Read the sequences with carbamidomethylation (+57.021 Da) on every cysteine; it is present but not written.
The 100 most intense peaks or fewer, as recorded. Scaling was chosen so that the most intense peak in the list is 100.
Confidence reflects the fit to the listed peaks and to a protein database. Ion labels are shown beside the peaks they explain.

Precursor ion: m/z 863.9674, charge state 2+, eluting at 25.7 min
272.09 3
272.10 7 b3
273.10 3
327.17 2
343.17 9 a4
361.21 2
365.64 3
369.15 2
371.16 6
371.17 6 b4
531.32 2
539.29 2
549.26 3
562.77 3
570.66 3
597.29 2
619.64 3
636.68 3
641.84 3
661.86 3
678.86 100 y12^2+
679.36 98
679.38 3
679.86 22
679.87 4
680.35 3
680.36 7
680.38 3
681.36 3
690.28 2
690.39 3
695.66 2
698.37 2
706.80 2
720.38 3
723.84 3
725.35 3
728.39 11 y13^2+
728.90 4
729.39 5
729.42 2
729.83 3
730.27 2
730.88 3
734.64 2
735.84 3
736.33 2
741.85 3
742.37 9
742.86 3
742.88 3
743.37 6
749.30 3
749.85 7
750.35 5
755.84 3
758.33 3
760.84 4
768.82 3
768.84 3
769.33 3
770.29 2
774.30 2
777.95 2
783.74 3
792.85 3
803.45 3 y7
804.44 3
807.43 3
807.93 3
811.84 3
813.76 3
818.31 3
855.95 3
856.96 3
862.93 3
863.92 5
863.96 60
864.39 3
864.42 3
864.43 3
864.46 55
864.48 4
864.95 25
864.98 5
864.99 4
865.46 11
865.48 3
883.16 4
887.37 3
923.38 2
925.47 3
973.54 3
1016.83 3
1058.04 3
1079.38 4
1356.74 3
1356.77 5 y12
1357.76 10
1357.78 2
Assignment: GDVVPKDVNASVATIK[GG] - tentative; or GDVVPK[GG]DVNASVATIK - tentative
Localization is not certain.
Observed mass: 1725.920 Da

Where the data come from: Organism: Euglena gracilis. Conditions of this sample: strain: NIES-48; material: cells; treatment: anaerobic (sealed, dark, no shaking, 2 days); medium: nitrogen-free modified Cramer-Myers medium pH 3.5; extract: K-epsilon-GG ubiquitin remnant peptide enrichment; method: timsTOF HT, 60 min gradient, DDA. The proteins underwent trypsin digestion. Fragments were measured at unit resolution, so match them within 0.5 m/z.